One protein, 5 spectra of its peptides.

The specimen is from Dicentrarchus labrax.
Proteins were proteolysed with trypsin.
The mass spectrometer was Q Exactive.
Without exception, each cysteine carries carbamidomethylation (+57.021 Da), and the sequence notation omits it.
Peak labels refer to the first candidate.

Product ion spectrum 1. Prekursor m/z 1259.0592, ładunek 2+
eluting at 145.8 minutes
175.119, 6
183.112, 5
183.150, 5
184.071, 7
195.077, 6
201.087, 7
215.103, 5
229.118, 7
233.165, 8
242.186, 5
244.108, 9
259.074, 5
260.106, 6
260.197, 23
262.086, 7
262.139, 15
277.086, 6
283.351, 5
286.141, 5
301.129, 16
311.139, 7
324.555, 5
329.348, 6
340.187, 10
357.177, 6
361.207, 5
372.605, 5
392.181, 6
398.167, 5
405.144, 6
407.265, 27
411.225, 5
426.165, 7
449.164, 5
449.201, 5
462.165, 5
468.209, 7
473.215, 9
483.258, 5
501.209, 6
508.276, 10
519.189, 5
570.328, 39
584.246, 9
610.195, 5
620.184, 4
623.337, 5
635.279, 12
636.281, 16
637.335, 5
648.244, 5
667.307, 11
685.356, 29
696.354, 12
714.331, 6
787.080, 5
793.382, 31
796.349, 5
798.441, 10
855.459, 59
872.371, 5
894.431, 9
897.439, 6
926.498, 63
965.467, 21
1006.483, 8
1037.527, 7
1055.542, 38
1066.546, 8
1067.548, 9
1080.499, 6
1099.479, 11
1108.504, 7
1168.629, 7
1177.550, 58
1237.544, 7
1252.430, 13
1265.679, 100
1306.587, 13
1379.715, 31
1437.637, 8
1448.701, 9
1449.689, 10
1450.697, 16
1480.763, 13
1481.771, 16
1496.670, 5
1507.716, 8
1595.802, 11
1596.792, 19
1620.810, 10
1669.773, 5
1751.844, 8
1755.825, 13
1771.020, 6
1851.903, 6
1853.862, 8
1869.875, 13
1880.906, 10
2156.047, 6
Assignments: 260.20 = y2 +IK, 407.27 = y3 +F, 570.33 = y4 +Y, 685.36 = y5 +D, 798.44 = y6 +L, 855.46 = y7 +G, 926.50 = y8 +A, 1055.54 = y9 +E, 1168.63 = y10 +L, 1265.68 = y11 +P, 1379.72 = y12 +N, 1480.76 = y13 +T, 1595.80 = y14 +D, 1755.83 = y15 +C, 1869.88 = y16 +N, 244.11 = b2 +GW, 301.13 = b3 +G, 501.21 = b5 +AE, 648.24 = b6 +M(+15.99), 1252.43 = b11, 242.19 = y2-H2O, 1037.53 = y9-H2O, 584.25 = b6-CH4SO, 473.22 = a5, 201.09 = AE internal, 229.12 = LD internal, 259.07 = EM(+15.99)-H2O internal, 262.09 = M(+15.99)N internal, 277.09 = EM(+15.99) internal, 286.14 = GLD internal, 311.14 = YF internal, 340.19 = PLE internal, 357.18 = AGLD internal, 392.18 = LDY internal, 405.14 = GAEM(+15.99) internal, 411.23 = PLEA internal, 426.17 = DYF internal, 449.20 = GLDY internal, 462.17 = AEM(+15.99)N internal, 1481.77 = y13 isotope, 1596.79 = y14 isotope
Proposed peptide: GWGAEM(+15.99)NCDTNPLEAGLDYFIK
Certainty: 99%
Lower-ranked matches: nothing close

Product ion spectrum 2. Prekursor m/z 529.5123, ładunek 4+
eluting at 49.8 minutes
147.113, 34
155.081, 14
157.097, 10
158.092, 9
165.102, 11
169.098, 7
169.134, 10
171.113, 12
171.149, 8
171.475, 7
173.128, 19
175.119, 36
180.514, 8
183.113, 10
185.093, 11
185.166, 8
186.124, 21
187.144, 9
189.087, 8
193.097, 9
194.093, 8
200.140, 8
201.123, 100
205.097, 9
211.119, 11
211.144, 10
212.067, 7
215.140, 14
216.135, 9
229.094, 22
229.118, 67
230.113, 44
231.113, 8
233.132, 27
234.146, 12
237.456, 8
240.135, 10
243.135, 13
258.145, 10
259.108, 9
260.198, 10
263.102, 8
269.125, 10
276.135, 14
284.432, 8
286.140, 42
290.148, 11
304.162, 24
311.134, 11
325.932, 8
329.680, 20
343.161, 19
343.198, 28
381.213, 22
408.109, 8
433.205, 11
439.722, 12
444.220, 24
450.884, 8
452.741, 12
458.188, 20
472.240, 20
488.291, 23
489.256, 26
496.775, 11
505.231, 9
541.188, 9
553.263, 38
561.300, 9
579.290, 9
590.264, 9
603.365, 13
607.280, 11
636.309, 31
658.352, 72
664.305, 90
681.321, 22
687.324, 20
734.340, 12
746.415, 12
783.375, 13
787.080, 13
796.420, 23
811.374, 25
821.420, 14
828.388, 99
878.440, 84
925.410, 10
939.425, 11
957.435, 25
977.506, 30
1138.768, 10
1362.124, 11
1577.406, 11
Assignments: 175.12 = y1 +R, 304.16 = y2 +E, 433.21 = y3 +E, 561.30 = y4 +K, 658.35 = y5 +P, 329.68 = y5(2+), 821.42 = y6 +Y, 878.44 = y7 +G, 439.72 = y7(2+), 977.51 = y8 +V, 489.26 = y8(2+), 444.22 = b4, 607.28 = b5 +Y, 664.31 = b6 +G, 811.37 = b7 +F, 925.41 = b8 +N, 158.09 = y1-NH3, 211.12 = b2-NH3, 579.29 = a5, 636.31 = a6, 783.38 = a7
Proposed peptide: ARESYGFNNVVGYPKEER
Certainty: 99%
Lower-ranked matches: nothing close
Further peaks fit a co-eluting peptide: VEFQGDFSK (2+, m/z 528.76): 147.11 = y1, 229.12 = b2, 234.15 = y2, 381.21 = y3, 553.26 = y5, 681.32 = y6, 828.39 = y7, 957.44 = y8

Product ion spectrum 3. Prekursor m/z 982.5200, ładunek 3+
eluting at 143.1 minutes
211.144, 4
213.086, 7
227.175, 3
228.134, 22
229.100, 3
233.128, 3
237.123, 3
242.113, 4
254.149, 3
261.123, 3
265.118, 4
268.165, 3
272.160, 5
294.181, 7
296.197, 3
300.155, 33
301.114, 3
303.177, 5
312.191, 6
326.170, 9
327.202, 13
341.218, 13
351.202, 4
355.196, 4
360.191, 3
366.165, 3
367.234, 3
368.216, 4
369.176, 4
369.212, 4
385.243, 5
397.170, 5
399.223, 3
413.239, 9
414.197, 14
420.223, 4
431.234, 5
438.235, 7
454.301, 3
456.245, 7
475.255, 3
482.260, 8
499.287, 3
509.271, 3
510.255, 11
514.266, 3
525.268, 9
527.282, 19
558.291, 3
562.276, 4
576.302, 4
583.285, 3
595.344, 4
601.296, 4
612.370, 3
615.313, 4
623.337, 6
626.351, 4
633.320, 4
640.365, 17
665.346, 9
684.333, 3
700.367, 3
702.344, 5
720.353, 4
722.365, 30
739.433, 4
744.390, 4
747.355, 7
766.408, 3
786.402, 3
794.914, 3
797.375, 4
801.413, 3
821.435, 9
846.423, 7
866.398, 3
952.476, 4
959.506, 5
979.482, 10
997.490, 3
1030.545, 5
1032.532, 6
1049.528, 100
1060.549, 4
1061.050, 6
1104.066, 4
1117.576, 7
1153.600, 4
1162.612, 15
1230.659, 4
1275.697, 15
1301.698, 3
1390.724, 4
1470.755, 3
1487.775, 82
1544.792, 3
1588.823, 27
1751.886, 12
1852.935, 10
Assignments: 303.18 = y3 +GAR, 431.23 = y4 +Q, 665.35 = y6 +PH, 722.37 = y7 +G, 821.44 = y8 +V, 952.48 = y9 +M, 1049.53 = y10 +P, 525.27 = y10(2+), 1162.61 = y11 +L, 1275.70 = y12 +L, 1390.72 = y13 +D, 1487.78 = y14 +P, 744.39 = y14(2+), 1588.82 = y15 +T, 794.91 = y15(2+), 1751.89 = y16 +Y, 1852.94 = y17 +T, 1060.55 = y20(2+) +GPI, 1104.07 = y21(2+) +S, 1153.60 = y22(2+) +V, 300.16 = b3 +ADI, 413.24 = b4 +I, 527.28 = b5 +N, 640.37 = b6 +I, 739.43 = b7 +V, 1470.76 = y14-NH3, 786.40 = y15-NH3(2+), 509.27 = b5-H2O, 510.26 = b5-NH3, 623.34 = b6-NH3, 272.16 = a3, 385.24 = a4, 499.29 = a5, 612.37 = a6, 211.14 = PI internal, 213.09 = PD internal, 227.18 = II internal, 228.13 = IN internal, 229.10 = PM internal, 237.12 = TY-CO internal, 242.11 = SGP internal, 254.15 = VGP internal, 265.12 = TY internal, 268.17 = GPI internal, 294.18 = PIT-H2O internal, 312.19 = PIT internal, 326.17 = PDL internal, 327.20 = NIV internal, 341.22 = IIN internal, 355.20 = SGPI internal, 366.17 = TYT internal, 369.21 = GPIT internal, 454.30 = IINI internal, 456.25 = DIIN internal, 475.26 = PITY internal, 576.30 = PITYT internal, 1061.05 = y20(2+) isotope
Proposed peptide: ADIINIVSGPITYTPDLLPMVGPHQGAR
Certainty: 99%
Lower-ranked matches: nothing close

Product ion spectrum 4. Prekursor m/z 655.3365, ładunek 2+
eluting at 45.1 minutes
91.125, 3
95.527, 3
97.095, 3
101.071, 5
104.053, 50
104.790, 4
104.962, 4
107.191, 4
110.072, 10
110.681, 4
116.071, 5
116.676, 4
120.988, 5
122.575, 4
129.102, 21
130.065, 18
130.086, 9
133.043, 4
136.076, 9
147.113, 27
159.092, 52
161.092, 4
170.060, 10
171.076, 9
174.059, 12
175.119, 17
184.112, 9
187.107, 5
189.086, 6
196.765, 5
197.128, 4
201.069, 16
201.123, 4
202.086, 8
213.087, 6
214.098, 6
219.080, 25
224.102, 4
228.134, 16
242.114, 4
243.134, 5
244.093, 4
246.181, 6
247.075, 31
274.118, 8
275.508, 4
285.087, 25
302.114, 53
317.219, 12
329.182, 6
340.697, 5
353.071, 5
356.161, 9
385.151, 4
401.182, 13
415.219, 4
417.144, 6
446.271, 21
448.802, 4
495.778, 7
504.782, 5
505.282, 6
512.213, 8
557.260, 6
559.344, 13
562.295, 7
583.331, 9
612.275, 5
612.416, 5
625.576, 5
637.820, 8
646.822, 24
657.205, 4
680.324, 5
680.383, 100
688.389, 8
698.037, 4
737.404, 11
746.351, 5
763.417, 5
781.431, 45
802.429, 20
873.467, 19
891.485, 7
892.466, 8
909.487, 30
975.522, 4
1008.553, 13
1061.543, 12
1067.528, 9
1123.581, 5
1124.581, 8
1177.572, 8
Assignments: 175.12 = y1 +R, 446.27 = y4 +GTI, 583.33 = y5 +H, 680.38 = y6 +P, 340.70 = y6(2+), 781.43 = y7 +T, 909.49 = y8 +Q, 1008.55 = y9 +V, 504.78 = y9(2+), 1123.58 = y10 +D, 562.30 = y10(2+), 302.11 = b2 +WD, 401.18 = b3 +V, 763.42 = y7-H2O, 891.49 = y8-H2O, 892.47 = y8-NH3, 495.78 = y9-H2O(2+), 512.21 = b4-NH3, 612.28 = b5-H2O, 274.12 = a2, 646.82 = precursor-NH3(2+), 228.13 = VQ internal, 329.18 = VQT internal, 101.07 = immonium Q, 110.07 = immonium H, 159.09 = immonium W, 505.28 = y9(2+) isotope
Proposed peptide: WDVQTPHGTIR
Certainty: 99%
Lower-ranked matches: nothing close
Further peaks fit a co-eluting peptide: MDSTANEIEAVK (2+, m/z 654.31): 147.11 = y1, 246.18 = y2, 247.08 = b2, 317.22 = y3, 559.34 = y5, 688.39 = y6, 802.43 = y7, 873.47 = y8, 1061.54 = y10

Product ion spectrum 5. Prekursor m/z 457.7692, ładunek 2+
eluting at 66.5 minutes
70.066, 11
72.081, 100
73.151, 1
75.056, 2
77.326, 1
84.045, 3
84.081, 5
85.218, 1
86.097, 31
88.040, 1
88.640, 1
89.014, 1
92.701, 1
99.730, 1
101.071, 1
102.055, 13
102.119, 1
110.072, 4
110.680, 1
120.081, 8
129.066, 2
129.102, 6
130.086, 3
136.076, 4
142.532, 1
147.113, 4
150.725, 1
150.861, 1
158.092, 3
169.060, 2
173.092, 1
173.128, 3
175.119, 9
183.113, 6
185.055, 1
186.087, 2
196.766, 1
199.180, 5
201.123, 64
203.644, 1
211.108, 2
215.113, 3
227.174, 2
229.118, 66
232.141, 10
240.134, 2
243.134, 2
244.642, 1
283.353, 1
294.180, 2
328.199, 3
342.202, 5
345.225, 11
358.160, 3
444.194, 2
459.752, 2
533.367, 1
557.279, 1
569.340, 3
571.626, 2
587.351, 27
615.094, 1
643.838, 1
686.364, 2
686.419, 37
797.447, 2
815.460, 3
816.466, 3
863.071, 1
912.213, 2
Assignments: 175.12 = y1 +R, 232.14 = y2 +G, 345.23 = y3 +L, 587.35 = y5 +EL, 294.18 = y5(2+), 686.42 = y6 +V, 815.46 = y7 +E, 229.12 = b2 +VE, 158.09 = y1-NH3, 215.11 = y2-NH3, 328.20 = y3-NH3, 569.34 = y5-H2O, 797.45 = y7-H2O, 211.11 = b2-H2O, 201.12 = a2, 199.18 = LL-CO internal, 227.17 = LL internal, 243.13 = EL internal, 342.20 = VEL internal, 358.16 = EVE internal, 72.08 = immonium V, 84.05 = immonium E-H2O, 86.10 = immonium L/I, 102.06 = immonium E, 816.47 = y7 isotope
Proposed peptide: VEVELLGR
Certainty: 99%
Lower-ranked matches: nothing close

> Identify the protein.
Dimethylglycine dehydrogenase, mitochondrial (dmgdh, A0A8C4DC00).

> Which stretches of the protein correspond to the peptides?
WDVQTPHGTIR (235-245), ADIINIVSGPITYTPDLLPMVGPHQGAR (367-394), ARESYGFNNVVGYPKEER (450-467), GWGAEMNCDTNPLEAGLDYFIK (731-752), VEVELLGR (834-841).

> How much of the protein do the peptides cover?
Out of 870 residues, 87; that is 10%.